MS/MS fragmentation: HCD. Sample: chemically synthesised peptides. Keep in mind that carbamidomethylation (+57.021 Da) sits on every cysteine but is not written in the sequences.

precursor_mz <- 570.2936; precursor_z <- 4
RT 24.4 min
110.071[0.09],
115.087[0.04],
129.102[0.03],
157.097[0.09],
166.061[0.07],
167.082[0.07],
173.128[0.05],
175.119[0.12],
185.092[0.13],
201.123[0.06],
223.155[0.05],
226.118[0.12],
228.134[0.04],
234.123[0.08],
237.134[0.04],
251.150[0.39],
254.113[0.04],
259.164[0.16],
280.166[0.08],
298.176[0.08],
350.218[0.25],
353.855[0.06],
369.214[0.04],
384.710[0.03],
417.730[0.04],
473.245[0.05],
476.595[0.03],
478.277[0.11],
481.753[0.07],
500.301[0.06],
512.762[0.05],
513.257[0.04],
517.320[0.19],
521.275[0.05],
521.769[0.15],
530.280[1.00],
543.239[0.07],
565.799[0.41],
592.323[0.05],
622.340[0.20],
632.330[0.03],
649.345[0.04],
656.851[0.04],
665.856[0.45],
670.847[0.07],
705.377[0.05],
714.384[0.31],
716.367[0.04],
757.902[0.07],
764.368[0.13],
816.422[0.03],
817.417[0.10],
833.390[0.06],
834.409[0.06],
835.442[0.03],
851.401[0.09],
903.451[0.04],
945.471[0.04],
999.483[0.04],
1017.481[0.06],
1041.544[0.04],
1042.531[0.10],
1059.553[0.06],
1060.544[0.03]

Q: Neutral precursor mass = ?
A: 2277.145 Da, from (m/z − 1.00728) × 4.

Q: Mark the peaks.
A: y1+ 175.119; y4+ 517.320; y4++ 259.164; y8++ 481.753; y9+ 1059.553; y9++ 530.280; y9+++ 353.855; y10++ 565.799; y11++ 622.340; y12++ 665.856; y13++ 714.384; y13+++ 476.595; y14++ 757.902; b2+ 251.150; b3+ 350.218; b4+ 478.277; b5+ 592.323; b6+ 649.345; b7+ 764.368; b8+ 851.401; y6-NH3+ 716.367; y7-NH3+ 817.417; y8-NH3+ 945.471; y8-NH3++ 473.245; y9-H2O+ 1041.544; y9-NH3+ 1042.531; y9-H2O++ 521.275; y9-NH3++ 521.769; y12-H2O++ 656.851; y13-H2O++ 705.377; b8-H2O+ 833.390; b10-H2O+ 1017.481; a2+ 223.155; int(SP-CO) 157.097; int(SP-H2O) 167.082; int(SL-CO) 173.128; int(SP) 185.092; int(SL) 201.123; int(PQ) 226.118; int(VQ) 228.134; int(HV) 237.134; int(PSL-H2O) 280.166; int(PSL) 298.176; int(PSLA) 369.214; int(PQTTD) 543.239; immonium H 110.071

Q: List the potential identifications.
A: LHVQNGDSPSLAPQTTDSRVR (high)

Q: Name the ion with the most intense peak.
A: m/z 530.280 corresponds to y9++, i.e. the last 9 residues (PQTTDSRVR), charge 2+.

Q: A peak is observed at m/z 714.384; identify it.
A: m/z: 714.384 | Ion: y13++ | Description: the last 13 residues (PSLAPQTTDSRVR), charge 2+

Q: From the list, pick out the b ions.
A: b2, b3, b4, b5, b6, b7 and b8.

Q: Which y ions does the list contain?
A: y1, y4, y8, y9, y10, y11, y12, y13 and y14.